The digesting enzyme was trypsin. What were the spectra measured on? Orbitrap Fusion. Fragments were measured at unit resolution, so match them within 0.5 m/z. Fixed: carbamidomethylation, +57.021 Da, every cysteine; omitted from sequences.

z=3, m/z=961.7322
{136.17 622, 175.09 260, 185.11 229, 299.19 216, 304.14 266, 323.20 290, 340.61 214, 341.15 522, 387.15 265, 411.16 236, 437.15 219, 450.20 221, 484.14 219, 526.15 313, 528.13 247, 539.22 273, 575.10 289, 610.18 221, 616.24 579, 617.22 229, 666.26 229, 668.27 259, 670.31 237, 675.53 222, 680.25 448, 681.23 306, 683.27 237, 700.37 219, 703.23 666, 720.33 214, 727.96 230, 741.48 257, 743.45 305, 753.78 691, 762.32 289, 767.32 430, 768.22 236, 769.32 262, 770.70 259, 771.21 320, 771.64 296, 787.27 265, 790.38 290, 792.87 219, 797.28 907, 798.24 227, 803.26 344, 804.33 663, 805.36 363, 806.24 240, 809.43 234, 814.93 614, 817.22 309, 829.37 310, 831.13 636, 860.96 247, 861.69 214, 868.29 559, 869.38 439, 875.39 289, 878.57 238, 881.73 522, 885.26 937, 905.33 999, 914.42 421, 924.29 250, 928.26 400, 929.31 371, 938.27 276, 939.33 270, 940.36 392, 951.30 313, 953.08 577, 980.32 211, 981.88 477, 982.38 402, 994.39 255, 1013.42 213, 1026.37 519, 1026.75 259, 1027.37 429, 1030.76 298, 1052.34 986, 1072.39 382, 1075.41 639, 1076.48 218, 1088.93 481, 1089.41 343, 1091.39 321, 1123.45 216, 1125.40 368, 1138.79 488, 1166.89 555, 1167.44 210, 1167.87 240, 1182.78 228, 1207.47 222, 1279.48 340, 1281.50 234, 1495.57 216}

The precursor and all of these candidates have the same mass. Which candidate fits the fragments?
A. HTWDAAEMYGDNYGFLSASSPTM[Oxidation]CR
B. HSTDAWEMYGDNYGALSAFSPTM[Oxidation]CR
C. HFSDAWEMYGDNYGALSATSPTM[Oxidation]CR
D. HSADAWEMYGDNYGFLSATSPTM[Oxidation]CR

D
Matches (b and y ions) = 10 for A, 8 for B, 12 for C and 16 for D.

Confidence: 99%
Assignments: y1 (175.09), y5 (680.25), y5^2 (340.61), y6 (767.32), y7 (868.29), y8 (939.33), y9 (1026.37), y13^2 (753.78), b4 (411.16), b6 (668.27), b7 (797.28), b8 (928.26), b9 (1091.39), b13^2 (771.21), b14-18^2 (790.38), a7 (769.32), imm(Y) (136.17), y6+i (768.22), b7+i (798.24)